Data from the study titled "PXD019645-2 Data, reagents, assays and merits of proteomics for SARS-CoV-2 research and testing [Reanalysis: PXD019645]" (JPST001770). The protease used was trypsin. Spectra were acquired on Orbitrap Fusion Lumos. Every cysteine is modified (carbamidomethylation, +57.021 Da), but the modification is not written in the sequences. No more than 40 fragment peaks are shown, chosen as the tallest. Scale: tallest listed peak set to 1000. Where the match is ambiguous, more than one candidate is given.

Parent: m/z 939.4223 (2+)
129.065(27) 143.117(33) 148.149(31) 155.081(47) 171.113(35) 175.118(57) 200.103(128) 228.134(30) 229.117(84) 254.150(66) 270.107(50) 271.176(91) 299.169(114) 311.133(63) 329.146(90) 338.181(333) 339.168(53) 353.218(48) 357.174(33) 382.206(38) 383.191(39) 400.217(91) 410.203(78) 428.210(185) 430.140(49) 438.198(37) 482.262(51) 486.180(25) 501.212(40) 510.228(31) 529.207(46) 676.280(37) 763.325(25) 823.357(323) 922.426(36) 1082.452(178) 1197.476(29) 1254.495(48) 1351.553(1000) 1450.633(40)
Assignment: AGAVEVPGDCVPSEGDYR
Confidence: 0.99
Error: +2.1 ppm
Bonds covered: 13 of 17
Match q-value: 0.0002
Precursor neutral mass: 1876.830 Da
Residues the ladder does not order: A1-G2, P12-E14, G15-D16
Assigned peaks: b2 (129.065), AV-CO internal (143.117), PG internal (155.081), AV internal (171.113), y1 (175.118), b3 (200.103), GAV internal (228.134), VE internal (229.117), VPG internal (254.150), PGD internal (270.107), a4 (271.176), b4 (299.169), y2 (338.181), GAVE internal (357.174), EVPG internal (383.191), a5 (400.217), b5-H2O (410.203), b5 (428.210), PGDC internal (430.140), PSEGD internal (486.180), y4 (510.228), PGDCV internal (529.207), y12(2+) (676.280), y7 (823.357), y8 (922.426), y9 (1082.452), y10 (1197.476), y11 (1254.495), y12 (1351.553), y13 (1450.633)